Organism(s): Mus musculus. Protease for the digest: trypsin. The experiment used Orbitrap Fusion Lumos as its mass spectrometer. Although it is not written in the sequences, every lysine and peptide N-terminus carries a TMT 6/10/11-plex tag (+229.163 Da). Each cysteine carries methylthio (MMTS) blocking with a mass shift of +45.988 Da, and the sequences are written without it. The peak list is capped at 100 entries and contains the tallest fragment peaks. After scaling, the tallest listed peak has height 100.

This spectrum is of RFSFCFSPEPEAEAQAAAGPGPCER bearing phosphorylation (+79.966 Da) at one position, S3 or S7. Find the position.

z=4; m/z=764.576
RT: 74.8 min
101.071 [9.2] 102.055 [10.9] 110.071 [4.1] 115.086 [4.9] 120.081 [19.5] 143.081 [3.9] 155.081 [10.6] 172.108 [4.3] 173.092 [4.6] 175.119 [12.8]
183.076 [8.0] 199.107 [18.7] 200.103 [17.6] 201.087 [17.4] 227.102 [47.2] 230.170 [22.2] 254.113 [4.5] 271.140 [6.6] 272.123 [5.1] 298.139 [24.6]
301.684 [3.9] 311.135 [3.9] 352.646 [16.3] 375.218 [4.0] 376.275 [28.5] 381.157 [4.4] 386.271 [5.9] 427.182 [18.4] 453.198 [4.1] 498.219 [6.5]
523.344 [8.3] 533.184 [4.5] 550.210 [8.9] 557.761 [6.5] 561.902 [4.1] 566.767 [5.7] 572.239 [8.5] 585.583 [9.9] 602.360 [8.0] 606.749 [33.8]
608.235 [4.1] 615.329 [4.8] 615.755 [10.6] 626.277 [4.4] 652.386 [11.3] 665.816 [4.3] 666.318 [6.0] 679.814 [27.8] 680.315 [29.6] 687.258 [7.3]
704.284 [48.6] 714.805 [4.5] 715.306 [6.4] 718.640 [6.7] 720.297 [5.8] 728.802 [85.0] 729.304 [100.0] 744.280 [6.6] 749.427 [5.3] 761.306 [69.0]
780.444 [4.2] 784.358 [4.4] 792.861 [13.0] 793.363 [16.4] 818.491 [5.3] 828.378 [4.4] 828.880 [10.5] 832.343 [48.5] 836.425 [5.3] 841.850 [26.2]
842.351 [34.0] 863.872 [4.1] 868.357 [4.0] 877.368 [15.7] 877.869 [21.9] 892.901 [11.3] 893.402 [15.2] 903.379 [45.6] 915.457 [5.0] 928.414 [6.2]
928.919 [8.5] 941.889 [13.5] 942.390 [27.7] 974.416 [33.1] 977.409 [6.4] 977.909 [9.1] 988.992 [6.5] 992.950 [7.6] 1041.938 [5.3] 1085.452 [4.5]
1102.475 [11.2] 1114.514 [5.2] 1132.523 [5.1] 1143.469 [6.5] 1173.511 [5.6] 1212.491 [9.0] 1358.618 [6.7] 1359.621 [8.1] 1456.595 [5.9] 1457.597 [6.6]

Result: site S3, RFS(ph)FCFSPEPEAEAQAAAGPGPCER. The observation of b6²⁺ at 572.239 and b6 at 1143.469 is consistent with S3 and inconsistent with S7.

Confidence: very strong
Ion assignments: 101.07 [Q immonium] | 102.06 [E immonium] | 115.09 [internal AA-CO] | 120.08 [F immonium] | 143.08 [internal AA] | 155.08 [internal GP] | 172.11 [internal AQ-CO] | 173.09 [internal EA-CO] | 175.12 [y1] | 183.08 [internal EA-H2O] | 199.11 [internal PE-CO] | 200.10 [internal AQ] | 201.09 [internal EA] | 227.10 [internal PE] | 230.17 [intact tag] | 254.11 [internal AEA-H2O] | 271.14 [internal AQA] | 272.12 [internal AEA] | 298.14 [internal PEA] | 301.68 [b3-H3PO4²⁺] | 352.65 [y6²⁺] | 375.22 [b4-H3PO4²⁺] | 381.16 [y7²⁺] | 386.27 [b1] | 427.18 [internal EPEA] | 453.20 [internal PEPE] | 498.22 [internal PEAEA] | 533.18 [y4-NH3] | 550.21 [y4] | 566.77 [b7-H3PO4²⁺] | 572.24 [b6²⁺] | 602.36 [b3-H3PO4] | 606.75 [b7-H2O²⁺] | 615.76 [b7²⁺] | 626.28 [internal PEAEAQ] | 679.81 [b9-H3PO4²⁺] | 680.32 [b9-H3PO4²⁺ iso1] | 687.26 [y6-NH3] | 704.28 [y6] | 728.80 [b9²⁺] | 729.30 [b9²⁺ iso1] | 744.28 [y7-NH3] | 749.43 [b4-H3PO4] | 761.31 [y7] | 792.86 [b11-H3PO4²⁺] | 793.36 [b11-H3PO4²⁺ iso1] | 828.38 [b12-H3PO4²⁺] | 832.34 [y8] | 841.85 [b11²⁺] | 842.35 [b11²⁺ iso1] | 868.36 [b12-H2O²⁺] | 877.37 [b12²⁺] | 877.87 [b12²⁺ iso1] | 892.90 [b13-H3PO4²⁺] | 893.40 [b13-H3PO4²⁺ iso1] | 903.38 [y9] | 928.41 [b14-H3PO4²⁺] | 928.92 [b14-H3PO4²⁺ iso1] | 941.89 [b13²⁺] | 942.39 [b13²⁺ iso1] | 974.42 [y10] | 977.41 [b14²⁺] | 977.91 [b14²⁺ iso1] | 1085.45 [y11-NH3] | 1102.48 [y11] | 1132.52 [b7-H3PO4] | 1143.47 [b6] | 1173.51 [y12] | 1212.49 [b7-H2O] | 1358.62 [b9-H3PO4] | 1359.62 [b9-H3PO4 iso1] | 1456.60 [b9] | 1457.60 [b9 iso1]